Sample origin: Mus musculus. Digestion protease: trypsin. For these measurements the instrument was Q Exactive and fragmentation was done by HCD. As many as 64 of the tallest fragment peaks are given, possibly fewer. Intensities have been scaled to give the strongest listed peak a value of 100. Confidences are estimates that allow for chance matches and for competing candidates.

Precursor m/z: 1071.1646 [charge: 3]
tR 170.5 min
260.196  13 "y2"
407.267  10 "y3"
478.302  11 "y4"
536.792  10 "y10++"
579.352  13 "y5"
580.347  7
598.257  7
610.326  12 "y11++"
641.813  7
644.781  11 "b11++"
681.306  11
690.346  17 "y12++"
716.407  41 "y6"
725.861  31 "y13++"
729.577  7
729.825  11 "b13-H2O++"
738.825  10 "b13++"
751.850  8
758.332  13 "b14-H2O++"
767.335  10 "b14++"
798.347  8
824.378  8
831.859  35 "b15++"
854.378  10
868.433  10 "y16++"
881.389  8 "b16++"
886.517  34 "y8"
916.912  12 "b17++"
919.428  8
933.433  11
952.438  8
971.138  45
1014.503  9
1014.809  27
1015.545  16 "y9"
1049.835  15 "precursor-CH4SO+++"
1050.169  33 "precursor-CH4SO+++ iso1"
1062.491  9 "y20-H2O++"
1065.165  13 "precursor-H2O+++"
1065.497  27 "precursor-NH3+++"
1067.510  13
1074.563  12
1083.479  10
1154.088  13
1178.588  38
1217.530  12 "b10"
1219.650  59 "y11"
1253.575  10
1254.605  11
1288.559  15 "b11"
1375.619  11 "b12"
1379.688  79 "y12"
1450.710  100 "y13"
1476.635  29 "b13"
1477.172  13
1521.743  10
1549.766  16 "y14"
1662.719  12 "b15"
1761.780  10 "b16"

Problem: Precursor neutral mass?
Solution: 3210.472 Da, calculated as (m/z − 1.00728) × 3.

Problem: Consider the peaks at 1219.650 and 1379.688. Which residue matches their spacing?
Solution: With a residue mass of 160.031, cysteine (C) with carbamidomethylation matches the gap of 160.038.

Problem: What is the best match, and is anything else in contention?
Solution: DADPILRC(+57.02)EM(+15.99)ASTGEVAC(+57.02)FGEGIHTAFLK
Probability correct: 99%